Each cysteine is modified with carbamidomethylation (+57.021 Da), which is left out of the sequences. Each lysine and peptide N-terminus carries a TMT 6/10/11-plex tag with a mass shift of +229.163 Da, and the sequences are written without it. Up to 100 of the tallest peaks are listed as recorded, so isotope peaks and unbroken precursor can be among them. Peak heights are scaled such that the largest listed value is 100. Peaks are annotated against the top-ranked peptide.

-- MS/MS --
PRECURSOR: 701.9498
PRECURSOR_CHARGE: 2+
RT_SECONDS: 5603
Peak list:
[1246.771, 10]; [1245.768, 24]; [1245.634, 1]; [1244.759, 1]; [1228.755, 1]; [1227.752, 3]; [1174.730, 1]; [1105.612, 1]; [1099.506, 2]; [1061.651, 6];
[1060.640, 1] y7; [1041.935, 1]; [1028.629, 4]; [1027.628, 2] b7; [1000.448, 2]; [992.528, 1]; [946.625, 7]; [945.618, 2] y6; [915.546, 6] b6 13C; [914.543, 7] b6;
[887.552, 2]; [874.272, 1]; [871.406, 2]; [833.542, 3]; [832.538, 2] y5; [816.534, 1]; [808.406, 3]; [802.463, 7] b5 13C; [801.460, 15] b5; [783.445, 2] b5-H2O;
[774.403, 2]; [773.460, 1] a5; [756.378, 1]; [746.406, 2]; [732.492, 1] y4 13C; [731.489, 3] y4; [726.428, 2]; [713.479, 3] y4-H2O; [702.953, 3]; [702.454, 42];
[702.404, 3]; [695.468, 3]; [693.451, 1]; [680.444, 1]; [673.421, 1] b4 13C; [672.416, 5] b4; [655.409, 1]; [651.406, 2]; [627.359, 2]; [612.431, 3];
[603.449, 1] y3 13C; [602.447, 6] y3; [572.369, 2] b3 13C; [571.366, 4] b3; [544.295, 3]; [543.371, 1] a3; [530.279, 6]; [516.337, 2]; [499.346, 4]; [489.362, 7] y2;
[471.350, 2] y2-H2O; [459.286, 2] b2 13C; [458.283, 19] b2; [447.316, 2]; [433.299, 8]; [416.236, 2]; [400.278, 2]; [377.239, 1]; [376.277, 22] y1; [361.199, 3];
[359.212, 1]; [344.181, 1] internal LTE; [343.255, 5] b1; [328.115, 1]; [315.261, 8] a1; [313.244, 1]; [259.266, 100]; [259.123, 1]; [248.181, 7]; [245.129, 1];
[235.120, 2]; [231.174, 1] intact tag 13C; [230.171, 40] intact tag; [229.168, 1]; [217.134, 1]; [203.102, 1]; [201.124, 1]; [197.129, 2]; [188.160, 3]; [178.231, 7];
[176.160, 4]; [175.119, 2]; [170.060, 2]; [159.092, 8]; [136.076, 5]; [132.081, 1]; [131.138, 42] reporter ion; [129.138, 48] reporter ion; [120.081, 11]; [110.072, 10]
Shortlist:
- IDLTELLK	99%
PTMs: only the fixed ones; Formula: C59[13C]8H117N11[15N]2O18; Monoisotopic mass: 1401.8849 Da; Bond coverage: 7 of 7; Protein: Probable 3'-5' exonuclease KapD (kapD, O05231); Protein positions: 195-202; Measured neutral mass: 1401.885 Da

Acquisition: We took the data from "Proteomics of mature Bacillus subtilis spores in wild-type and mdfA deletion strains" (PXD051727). The sample derives from Bacillus subtilis PY79. The protein sample was treated with trypsin for digestion. The mass spectrometer was Orbitrap Fusion.